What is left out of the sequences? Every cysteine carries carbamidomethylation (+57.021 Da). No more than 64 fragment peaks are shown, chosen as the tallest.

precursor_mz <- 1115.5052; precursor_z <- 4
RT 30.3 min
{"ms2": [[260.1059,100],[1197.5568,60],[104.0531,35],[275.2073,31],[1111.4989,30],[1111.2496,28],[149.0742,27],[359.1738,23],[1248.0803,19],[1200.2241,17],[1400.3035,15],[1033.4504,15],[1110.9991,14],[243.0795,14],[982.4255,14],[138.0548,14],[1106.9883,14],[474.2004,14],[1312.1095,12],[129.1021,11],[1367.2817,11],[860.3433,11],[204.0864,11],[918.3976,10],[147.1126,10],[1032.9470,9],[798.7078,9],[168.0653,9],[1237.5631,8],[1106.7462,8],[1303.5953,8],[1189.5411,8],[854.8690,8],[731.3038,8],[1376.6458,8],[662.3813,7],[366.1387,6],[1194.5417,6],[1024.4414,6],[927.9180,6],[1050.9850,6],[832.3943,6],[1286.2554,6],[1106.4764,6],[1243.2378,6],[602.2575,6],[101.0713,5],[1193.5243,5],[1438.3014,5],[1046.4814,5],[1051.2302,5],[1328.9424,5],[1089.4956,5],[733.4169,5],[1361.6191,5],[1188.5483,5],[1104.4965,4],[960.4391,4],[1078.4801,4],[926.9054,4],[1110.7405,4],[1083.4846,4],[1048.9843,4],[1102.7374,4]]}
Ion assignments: imm. Q = 101.0713; imm. M = 104.0531; y1-H2O = 129.1021; y1 = 147.1126; b2-NH3 = 243.0795; b2 = 260.1059; y2 = 275.2073; b3 = 359.1738; b4 = 474.2004; b5 = 602.2575; y6 = 662.3813; b6 = 731.3038; y7 = 733.4169; y22+++ = 798.7078; y23+++ = 832.3943; b7 = 860.3433; b15++ = 918.3976; y17++ = 927.9180; y26+++ = 960.4391; b16++ = 982.4255; b17-NH3++ = 1024.4414; b17++ = 1032.9470; b17++ isotope = 1033.4504; y19++ = 1048.9843; y20-H2O++ = 1104.4965; p-H2O++++ = 1110.7405; p-NH3++++ = 1110.9991; p-NH3++++ isotope = 1111.2496; p-NH3++++ 2nd isotope = 1111.4989; y22-H2O++ = 1188.5483; b10 = 1193.5243; y22++ = 1197.5568; y32+++ = 1200.2241; y33+++ = 1243.2378; y23++ = 1248.0803; y34+++ = 1286.2554; y24-NH3++ = 1303.5953; y24++ = 1312.1095; y35+++ = 1328.9424; y36+++ = 1367.2817; y37+++ = 1400.3035
Call: MQVDQEEPHVEEQQQQTPAENKAESEEMETSQAGSKDKK picked at isotope +1 0.90
Modifications: none
Molecular formula: C180H289N53O75S2
Calculated mass: 4456.9871 Da
Matched intensity: 77%
Backbone bonds with an ion: 17 of 38
Species: Homo sapiens
Precursor neutral mass: 4457.992 Da (M+1 peak)
Stretches of unproven order: M1-Q2, P8-V10, E11-Q13, P18-E20, N21-K22, A23-Q32, G34-D37

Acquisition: Source species: Homo sapiens. Recorded for this sample: method: strong cation exchange fractionation; extract: strong cation exchange peptide fraction; fraction: SCX fraction 4. The peptides come from proteins digested with trypsin. The peptide ions were fragmented by HCD.